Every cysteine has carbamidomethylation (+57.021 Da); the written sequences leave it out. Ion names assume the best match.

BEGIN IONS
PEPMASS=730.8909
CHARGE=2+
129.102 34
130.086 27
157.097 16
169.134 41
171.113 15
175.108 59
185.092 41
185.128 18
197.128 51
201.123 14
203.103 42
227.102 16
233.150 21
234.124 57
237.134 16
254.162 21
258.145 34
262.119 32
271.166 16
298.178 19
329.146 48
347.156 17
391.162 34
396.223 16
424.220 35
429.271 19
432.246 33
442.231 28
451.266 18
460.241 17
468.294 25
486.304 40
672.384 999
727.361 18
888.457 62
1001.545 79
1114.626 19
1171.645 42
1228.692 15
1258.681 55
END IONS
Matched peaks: {"y5": 672.384, "y7 +TD": 888.457, "y8 +I": 1001.545, "y9 +L": 1114.626, "y10 +G": 1171.645, "y11 +S": 1258.681, "b2 +TT": 203.103, "b4 +SG": 347.156, "b5 +L": 460.241, "b2-H2O": 185.092, "b4-H2O": 329.146, "b5-H2O": 442.231, "a2": 175.108, "a5": 432.246, "internal GL": 171.113, "internal PR": 254.162, "internal SGL": 258.145, "internal PRIT": 468.294}
Candidates:
1. TTSGLITDPRITW, probability 0.99
Modified residues: none
Elemental formula: C65H105N17O21
Bond coverage: 6 of 12
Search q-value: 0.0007
Protein match: CCR4-NOT transcription complex subunit 7 (ccf-1, Q17345)
Location: 152-164
Organism: Caenorhabditis elegans
Precursor neutral mass: 1459.767 Da
Residues whose order the peaks leave open: T7-D8, P9-W13

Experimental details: The biological material was derived from Caenorhabditis elegans. Conditions of this sample: strain: syp-4::ha(ie29); gfp::cosa-1(meIs8); genotype: HA-tagged SYP-4, GFP-tagged COSA-1; material: meiotic nuclei from germline; time: young adult (48 hours after L1); medium: peptone-enriched nematode growth medium with E. coli OP50; treatment: bait: anti-HA antibody (SYP-4::HA); extract: anti-HA immunoprecipitation, in-gel digestion. Enzymatic digestion was performed using chymotrypsin.